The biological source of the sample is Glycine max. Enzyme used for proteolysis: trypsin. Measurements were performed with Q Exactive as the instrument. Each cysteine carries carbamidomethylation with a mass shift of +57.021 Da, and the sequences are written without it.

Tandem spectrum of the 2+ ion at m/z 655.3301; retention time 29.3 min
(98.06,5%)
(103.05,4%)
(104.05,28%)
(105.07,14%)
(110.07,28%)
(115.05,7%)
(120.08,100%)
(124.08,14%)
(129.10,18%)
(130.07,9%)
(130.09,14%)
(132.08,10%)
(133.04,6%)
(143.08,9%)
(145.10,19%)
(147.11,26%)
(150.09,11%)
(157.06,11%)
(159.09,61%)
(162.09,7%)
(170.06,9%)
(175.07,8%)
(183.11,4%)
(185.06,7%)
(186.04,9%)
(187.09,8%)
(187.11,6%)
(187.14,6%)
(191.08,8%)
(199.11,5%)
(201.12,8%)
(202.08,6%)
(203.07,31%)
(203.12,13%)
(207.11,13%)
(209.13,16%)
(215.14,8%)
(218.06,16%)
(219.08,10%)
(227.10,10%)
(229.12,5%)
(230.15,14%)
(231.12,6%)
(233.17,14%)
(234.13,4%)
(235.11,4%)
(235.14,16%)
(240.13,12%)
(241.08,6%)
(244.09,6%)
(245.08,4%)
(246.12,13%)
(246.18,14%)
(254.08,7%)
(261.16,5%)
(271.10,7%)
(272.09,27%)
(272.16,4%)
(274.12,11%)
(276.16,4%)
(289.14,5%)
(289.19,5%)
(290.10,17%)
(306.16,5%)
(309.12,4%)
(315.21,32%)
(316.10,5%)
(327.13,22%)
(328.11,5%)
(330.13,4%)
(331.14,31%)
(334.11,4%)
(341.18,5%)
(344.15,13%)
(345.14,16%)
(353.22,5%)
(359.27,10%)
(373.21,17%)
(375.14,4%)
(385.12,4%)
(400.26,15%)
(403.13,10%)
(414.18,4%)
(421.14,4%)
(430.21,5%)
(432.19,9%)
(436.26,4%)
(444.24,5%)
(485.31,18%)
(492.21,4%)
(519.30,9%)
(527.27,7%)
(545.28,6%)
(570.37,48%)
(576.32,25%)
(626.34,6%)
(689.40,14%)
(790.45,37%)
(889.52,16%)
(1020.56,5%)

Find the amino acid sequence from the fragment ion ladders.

Precursor: m/z 655.3301; charge: 2+; neutral mass: 1308.646 Da.

y ions in order from the C-terminus, measured from water plus a proton (19.018):
y1 147.11: +128.09 = K
y2 246.18: +99.07 = V
y3 359.27: +113.09 = L/I
y4 519.30: +160.03 = C(+57.02)
y5 576.32: +57.02 = G
y6 689.40: +113.08 = L/I
y7 790.45: +101.05 = T
y8 889.52: +99.07 = V
y9 1020.56: +131.04 = M
MH+ minus the last y ion: 289.09 = a gap that fits C(+57.02) + E (order open)

Starting from a proton (1.007), the b series reads from the N-terminus:
b2 203.07: +202.06 = a gap that fits A + M, or D + S (order open)
b3 290.10: +87.03 = S
b4 421.14: +131.04 = M

From these steps alone: [gap 202.06]SMVTLGCLVK. L stands for leucine or isoleucine, which have the same mass.

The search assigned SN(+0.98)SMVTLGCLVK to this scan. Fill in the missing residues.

SN(+0.98) weighs 202.059, for the gap of 202.06.
Whole peptide: calculated 1308.642 Da, measured 1308.646.

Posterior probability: 0.95
Marked peaks: 147.11 is y1, 246.18 is y2, 359.27 is y3, 519.30 is y4, 576.32 is y5, 689.40 is y6, 790.45 is y7, 889.52 is y8, 1020.56 is y9, 203.07 is b2, 290.10 is b3, 421.14 is b4, 129.10 is y1-H2O, 130.09 is y1-NH3, 436.26 is y8-H2O 2+, 185.06 is b2-H2O, 186.04 is b2-NH3, 272.09 is b3-H2O, 403.13 is b4-H2O, 175.07 is a2, 272.16 is TLG internal, 316.10 is N(+0.98)SM-H2O internal, 331.14 is LGC internal, 334.11 is N(+0.98)SM internal, 430.21 is GCLV internal, 432.19 is TLGC internal, 104.05 is immonium M, 133.04 is immonium C(cam)